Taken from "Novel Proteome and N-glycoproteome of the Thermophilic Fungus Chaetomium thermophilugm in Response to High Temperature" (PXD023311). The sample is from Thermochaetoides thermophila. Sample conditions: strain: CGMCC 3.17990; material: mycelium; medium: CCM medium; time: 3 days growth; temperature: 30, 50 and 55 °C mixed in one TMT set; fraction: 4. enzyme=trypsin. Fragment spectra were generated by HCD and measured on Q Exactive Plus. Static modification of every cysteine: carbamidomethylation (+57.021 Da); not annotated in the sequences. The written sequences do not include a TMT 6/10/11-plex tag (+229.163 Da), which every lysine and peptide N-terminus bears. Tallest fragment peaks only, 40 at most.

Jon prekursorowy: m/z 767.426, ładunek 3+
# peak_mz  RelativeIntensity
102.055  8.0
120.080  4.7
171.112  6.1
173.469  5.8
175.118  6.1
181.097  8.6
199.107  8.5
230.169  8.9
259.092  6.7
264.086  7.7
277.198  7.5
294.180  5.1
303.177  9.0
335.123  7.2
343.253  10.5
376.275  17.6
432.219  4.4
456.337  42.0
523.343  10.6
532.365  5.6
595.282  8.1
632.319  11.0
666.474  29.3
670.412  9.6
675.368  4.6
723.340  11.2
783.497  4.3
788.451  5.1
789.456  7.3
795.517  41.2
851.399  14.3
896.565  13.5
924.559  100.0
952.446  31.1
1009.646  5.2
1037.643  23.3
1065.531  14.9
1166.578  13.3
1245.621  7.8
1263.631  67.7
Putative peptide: ILPLEEIPTLTQQYEQR (confident)
Formula: C101[13C]4H171N24[15N]O32; Intensity explained: 83%; Bond coverage: 15 of 16; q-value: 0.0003; Neutral mass: 2299.256 Da
What each peak is:
102.06 → imm(E)
171.11 → int. PT-CO
175.12 → y1+
181.10 → int. PT-H2O
199.11 → int. PT
230.17 → cleaved tag
259.09 → int. EE
303.18 → y2+
343.25 → b1+
432.22 → y3+
456.34 → b2+
595.28 → y4+
632.32 → y10++
666.47 → b4+
723.34 → y5+
795.52 → b5+
851.40 → y6+
896.57 → a6+
924.56 → b6+
952.45 → y7+
1009.65 → a7+
1037.64 → b7+
1065.53 → y8+
1166.58 → y9+
1245.62 → y10-H2O+
1263.63 → y10+